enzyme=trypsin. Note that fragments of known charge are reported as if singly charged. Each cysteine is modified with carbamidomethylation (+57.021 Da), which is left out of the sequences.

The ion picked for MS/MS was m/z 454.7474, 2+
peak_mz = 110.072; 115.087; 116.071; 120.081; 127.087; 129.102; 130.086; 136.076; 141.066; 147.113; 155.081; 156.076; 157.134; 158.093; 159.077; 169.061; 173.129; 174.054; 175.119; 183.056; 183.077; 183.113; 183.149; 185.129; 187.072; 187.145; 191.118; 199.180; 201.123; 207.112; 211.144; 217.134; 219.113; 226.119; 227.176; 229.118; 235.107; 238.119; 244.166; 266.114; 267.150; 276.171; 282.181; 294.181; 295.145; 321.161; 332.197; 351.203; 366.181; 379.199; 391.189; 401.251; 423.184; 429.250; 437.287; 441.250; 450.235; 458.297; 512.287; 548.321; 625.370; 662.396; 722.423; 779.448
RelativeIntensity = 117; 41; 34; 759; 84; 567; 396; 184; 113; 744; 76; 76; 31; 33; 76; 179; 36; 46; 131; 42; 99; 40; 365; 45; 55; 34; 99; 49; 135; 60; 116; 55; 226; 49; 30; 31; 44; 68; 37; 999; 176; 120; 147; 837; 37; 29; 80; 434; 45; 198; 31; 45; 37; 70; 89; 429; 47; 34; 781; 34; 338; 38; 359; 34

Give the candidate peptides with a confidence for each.
EGPLAFFK
Estimated confidence: high, 99%

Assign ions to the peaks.
147.113: y1
294.181: y2
441.250: y3
512.287: y4
625.370: y5
722.423: y6
779.448: y7
187.072: b2
129.102: y1-H2O
130.086: y1-NH3
276.171: y2-H2O
169.061: b2-H2O
266.114: b3-H2O
379.199: b4-H2O
450.235: b5-H2O
159.077: a2
127.087: GP-CO internal
155.081: GP internal
157.134: LA-CO internal
183.149: PL-CO internal
185.129: LA internal
191.118: AF-CO internal
211.144: PL internal
219.113: AF internal
267.150: FF-CO internal
282.181: PLA internal
295.145: FF internal
332.197: LAF internal
366.181: AFF internal
429.250: PLAF internal
120.081: immonium F

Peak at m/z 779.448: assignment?
You are looking at y7 at m/z 779.448, which corresponds to the last 7 residues (GPLAFFK), charge 1+.

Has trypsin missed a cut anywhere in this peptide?
Count: 0.

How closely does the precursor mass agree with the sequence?
Expected m/z 454.7475; deviation -0.1 ppm.